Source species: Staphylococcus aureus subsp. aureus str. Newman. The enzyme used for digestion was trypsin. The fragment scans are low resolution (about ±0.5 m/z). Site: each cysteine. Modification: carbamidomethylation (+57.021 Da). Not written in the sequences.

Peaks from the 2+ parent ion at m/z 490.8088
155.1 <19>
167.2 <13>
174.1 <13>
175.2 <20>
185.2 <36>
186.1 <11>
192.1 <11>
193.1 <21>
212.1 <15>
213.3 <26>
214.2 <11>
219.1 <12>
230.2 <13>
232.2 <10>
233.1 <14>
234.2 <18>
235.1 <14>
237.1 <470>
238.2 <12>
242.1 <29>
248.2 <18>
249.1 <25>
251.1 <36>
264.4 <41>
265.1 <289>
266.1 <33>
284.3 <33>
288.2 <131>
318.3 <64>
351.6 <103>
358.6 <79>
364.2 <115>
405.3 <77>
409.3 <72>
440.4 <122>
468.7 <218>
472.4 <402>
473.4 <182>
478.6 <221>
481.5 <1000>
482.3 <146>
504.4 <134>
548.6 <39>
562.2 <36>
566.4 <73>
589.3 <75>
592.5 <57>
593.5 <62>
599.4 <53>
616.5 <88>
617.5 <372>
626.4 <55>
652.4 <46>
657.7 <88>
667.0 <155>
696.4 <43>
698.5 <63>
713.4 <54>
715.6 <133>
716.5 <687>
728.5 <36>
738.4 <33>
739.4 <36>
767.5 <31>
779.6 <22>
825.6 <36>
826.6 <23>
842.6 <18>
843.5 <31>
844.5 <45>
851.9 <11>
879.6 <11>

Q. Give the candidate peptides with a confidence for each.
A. TYVLVNK(+8)K(+8) (high)

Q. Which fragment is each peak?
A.
y1 155.1
a2 237.1
b2 265.1
b3 364.2
y3 405.3
y7++ 440.4
prec-H2O++ 481.5
y4 504.4
y5-H2O 599.4
y5 617.5
y6-H2O 698.5
y6 716.5

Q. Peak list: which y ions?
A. y1, y3, y4, y5, y6 and y7.

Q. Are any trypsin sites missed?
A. Zero missed sites.

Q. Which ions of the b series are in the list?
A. b2 and b3.

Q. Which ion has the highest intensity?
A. The peak at m/z 481.5 is the ion prec-H2O++, which here means the whole peptide after loss of water.